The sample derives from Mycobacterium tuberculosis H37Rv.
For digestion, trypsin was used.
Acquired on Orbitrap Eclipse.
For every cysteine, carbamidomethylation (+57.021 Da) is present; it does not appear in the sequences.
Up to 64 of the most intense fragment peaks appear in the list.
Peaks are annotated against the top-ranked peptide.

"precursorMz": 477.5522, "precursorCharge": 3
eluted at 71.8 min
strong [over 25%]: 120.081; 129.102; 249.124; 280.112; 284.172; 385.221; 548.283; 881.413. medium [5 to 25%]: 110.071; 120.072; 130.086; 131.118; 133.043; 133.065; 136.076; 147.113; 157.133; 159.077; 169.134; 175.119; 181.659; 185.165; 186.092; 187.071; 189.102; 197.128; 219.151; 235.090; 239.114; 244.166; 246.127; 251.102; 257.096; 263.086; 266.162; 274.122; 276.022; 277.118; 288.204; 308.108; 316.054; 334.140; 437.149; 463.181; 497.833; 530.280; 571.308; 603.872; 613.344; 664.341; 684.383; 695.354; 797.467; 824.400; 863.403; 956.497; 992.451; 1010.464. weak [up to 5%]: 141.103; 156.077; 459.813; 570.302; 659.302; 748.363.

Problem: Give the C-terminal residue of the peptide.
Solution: That is lysine (K).

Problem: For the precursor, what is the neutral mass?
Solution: Result 1429.635 Da; calc: (m/z − 1.00728) × 3.

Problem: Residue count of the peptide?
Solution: A total of 11 residues.

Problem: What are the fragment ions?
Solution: 147.113 = y1 | 284.172 = y2 | 385.221 = y3 | 548.283 = y4 | 695.354 = y5 | 824.400 = y6 | 881.413 = y7 | 1010.464 = y8 | 274.122 = b2 | 129.102 = y1-H2O | 130.086 = y1-NH3 | 266.162 = y2-H2O | 530.280 = y4-H2O | 863.403 = y7-H2O | 992.451 = y8-H2O | 246.127 = a2 | 159.077 = internal EG-CO | 187.071 = internal EG | 239.114 = internal TH | 249.124 = internal FE-CO | 277.118 = internal FE | 280.112 = internal CF-CO | 308.108 = internal CF | 334.140 = internal FEG | 437.149 = internal CFE | 463.181 = internal FEGE | 110.071 = imm. H | 120.081 = imm. F | 133.043 = imm. C(cam) | 136.076 = imm. Y

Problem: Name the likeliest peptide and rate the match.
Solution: {"LCFEGEFYTHK": "99%"}

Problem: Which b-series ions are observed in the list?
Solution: b2.